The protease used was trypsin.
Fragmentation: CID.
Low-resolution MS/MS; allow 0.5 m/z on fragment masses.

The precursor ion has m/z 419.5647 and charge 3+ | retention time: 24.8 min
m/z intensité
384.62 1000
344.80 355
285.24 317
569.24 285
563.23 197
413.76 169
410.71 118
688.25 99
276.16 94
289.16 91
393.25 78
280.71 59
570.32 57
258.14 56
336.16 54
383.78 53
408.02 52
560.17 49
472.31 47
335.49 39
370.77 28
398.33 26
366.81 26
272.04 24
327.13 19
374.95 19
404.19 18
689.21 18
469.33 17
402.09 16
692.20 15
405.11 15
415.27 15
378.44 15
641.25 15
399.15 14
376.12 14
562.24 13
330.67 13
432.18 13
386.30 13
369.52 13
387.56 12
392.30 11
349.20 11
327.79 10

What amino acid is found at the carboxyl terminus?
Arginine, R.

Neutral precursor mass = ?
The neutral mass is 1255.672 Da, from (m/z − 1.00728) × 3.

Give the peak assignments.
276.16 y2 +TR; 472.31 y4 +PV; 569.24 y5 +P; 285.24 y5(2+); 560.17 b3 +(+229.16)-SDQ; 688.25 b4 +Q; 344.80 b4(2+); 393.25 b5(2+) +P; 258.14 y2-H2O; 384.62 b5-H2O(2+); 289.16 a1; 570.32 y5 13C; 689.21 b4 13C

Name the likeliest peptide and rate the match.
(+229.16)-SDQQPPVTR (0.99)

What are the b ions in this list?
b3, b4 and b5.

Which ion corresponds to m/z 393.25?
m/z 393.25 = b5(2+); the first 5 residues (SDQQP), charge 2+.

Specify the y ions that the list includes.
y2, y4 and y5.

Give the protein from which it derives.
Inositol polyphosphate-4-phosphatase type I A (Inpp4a, Q9EPW0), residues 177 to 185.